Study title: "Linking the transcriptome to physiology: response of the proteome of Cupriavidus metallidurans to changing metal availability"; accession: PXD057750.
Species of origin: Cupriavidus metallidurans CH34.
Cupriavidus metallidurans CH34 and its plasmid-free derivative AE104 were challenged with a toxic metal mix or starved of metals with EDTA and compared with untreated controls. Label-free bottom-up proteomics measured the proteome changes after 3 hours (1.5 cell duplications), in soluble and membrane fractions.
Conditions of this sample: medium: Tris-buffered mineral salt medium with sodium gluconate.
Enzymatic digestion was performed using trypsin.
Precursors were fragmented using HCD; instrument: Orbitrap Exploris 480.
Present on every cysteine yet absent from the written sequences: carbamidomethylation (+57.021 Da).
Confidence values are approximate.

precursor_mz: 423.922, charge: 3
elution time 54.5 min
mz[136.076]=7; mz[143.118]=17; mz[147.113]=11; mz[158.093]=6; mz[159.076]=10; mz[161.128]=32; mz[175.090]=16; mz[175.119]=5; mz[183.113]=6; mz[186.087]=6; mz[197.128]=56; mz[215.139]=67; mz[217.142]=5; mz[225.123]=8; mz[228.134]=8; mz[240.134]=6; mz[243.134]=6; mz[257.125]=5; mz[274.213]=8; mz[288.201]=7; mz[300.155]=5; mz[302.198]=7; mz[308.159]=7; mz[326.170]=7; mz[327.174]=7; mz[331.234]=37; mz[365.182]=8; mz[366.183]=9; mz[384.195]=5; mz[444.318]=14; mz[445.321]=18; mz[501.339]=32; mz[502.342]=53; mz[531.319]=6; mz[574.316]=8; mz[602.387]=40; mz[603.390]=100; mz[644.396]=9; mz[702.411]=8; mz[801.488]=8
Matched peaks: 147.11 [y1], 574.32 [y5], 702.41 [y6], 801.49 [y7], 228.13 [b2]
Candidate sequences:
1) LNAAVVKALQDK [0.90]
Modifications: none | Elemental formula: C56H100N16O17 | Backbone bonds with an ion: 5 of 11 | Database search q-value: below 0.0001 | From protein: Extra-cytoplasmic Solute Receptor protein (bug, Q1LR19) | Location: 270-281 | Order not fixed by the main ion series: L1-N2, A3-V5, A8-D11